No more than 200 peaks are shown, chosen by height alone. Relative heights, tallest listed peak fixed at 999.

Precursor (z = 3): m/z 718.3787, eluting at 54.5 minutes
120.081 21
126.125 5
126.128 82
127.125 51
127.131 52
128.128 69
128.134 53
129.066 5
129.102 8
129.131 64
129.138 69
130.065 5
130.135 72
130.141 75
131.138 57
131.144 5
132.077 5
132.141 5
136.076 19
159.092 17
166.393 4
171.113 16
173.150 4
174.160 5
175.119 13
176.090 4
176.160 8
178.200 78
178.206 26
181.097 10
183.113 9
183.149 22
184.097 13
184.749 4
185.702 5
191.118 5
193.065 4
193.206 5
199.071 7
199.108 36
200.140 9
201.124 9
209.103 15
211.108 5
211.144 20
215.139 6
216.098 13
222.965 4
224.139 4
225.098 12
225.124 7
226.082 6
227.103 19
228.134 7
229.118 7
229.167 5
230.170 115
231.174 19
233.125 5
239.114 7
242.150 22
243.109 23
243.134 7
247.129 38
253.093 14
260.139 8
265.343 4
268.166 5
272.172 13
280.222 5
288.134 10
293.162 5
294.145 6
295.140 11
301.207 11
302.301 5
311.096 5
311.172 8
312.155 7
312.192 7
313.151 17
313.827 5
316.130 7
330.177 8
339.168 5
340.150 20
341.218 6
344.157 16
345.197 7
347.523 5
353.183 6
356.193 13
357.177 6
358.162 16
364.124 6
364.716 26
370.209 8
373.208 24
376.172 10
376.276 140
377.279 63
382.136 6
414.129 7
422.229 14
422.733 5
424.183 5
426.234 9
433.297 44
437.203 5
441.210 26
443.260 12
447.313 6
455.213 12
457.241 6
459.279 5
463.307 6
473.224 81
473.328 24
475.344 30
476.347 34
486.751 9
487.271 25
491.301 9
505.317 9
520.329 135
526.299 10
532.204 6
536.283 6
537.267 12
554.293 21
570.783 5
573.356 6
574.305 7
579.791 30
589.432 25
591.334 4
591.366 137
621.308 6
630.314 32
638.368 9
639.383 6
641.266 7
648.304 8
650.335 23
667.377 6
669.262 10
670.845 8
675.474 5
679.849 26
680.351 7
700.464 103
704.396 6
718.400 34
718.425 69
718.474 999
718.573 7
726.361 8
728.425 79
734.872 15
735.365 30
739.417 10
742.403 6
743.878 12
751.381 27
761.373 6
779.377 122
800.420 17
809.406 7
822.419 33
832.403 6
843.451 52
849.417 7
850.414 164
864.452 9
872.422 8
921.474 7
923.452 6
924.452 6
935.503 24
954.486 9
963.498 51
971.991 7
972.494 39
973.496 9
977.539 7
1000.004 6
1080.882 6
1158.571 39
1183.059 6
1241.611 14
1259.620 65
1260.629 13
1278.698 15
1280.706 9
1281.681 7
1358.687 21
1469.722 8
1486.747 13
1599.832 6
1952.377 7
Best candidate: LPTNQLQVTWEDHASGK[TMT6plex]
Conf.: 0.99
Modified residues: a TMT 6/10/11-plex tag on K17; Chemical formula: C92[13C]4H150N25[15N]O30; Calculated monoisotopic mass: 2152.1116 Da; Precursor error: +1.3 ppm; Share of listed intensity explained: 48%; Organism: Mus musculus
Peak assignments: 376.276 y1, 591.366 y4, 520.329 y3, 230.170 intact tag, 126.128 reporter ion, 728.425 y5, 130.141 reporter ion, 130.135 reporter ion, 128.128 reporter ion, 129.138 reporter ion, 1259.620 y9, 129.131 reporter ion, 377.279 y1 iso1, 131.138 reporter ion, 128.134 reporter ion, 843.451 y6, 127.131 reporter ion, 127.125 reporter ion, 433.297 y2, 972.494 y7, 1158.571 y8, 199.108 int(PT), 630.314 y9++, 579.791 y8++, 735.365 y11-NH3++, 364.716 y5++, 441.210 int(PTNQ), 679.849 y10++, 243.109 int(NQ), 242.150 int(QL), 183.149 a2, 554.293 b5, 1358.687 y10, 211.144 b2, 231.174 intact tag iso1, 159.092 Imm-W, 800.420 y12++, 313.151 int(PTN), 171.113 int(PT-CO), 344.157 int(TNQ), 209.103 int(HA), 734.872 y11-H2O++, 253.093 int(DH), 1241.611 y9-H2O, 422.229 y6++, 1260.629 y9 iso1, 356.193 int(NQL), 1486.747 y11, 216.098 int(TN), 537.267 b5-NH3, 225.098 int(DH-CO), 743.878 y11++, 295.140 int(PTN-H2O), 288.134 int(TW), 526.299 a5, 181.097 int(PT-H2O), 973.496 y7 iso1, 954.486 y7-H2O, 201.124 int(VT), 426.234 b4, 200.140 int(QV-CO), 486.751 y7++, 183.113 int(VT-H2O), 864.452 y13++, 260.139 int(TW-CO), 670.845 y10-H2O++, 1469.722 y11-NH3, 370.209 int(QLQ), 921.474 y14++, 316.130 int(WE), 977.539 b9-H2O, 312.192 b3, 680.351 y10++ iso1, 228.134 int(QV), 971.991 y15++, 532.204 int(TWED), 1599.832 y12, 621.308 y9-H2O++, 573.356 y4-H2O, 639.383 a6, 536.283 b5-H2O, 457.241 int(TNQL), 667.377 b6, 382.136 int(EDH), 364.124 int(EDH-H2O), 341.218 int(LQV), 132.141 reporter ion iso1, 570.783 y8-H2O++, 131.144 reporter ion, 422.733 y6++ iso1, 126.125 reporter ion

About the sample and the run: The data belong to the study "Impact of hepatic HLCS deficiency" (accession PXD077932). Species sampled: Mus musculus. The sample: run type: fraction series; material: liver; genotype: Hlcs floxed; time: 24 h fasted; tmt mix: eGFP-injected control and iCre-injected Hlcs liver knockout; fraction: 16. The protein sample was treated with trypsin for digestion. The peptide ions were fragmented by HCD; the mass spectrometer was Orbitrap Fusion Lumos.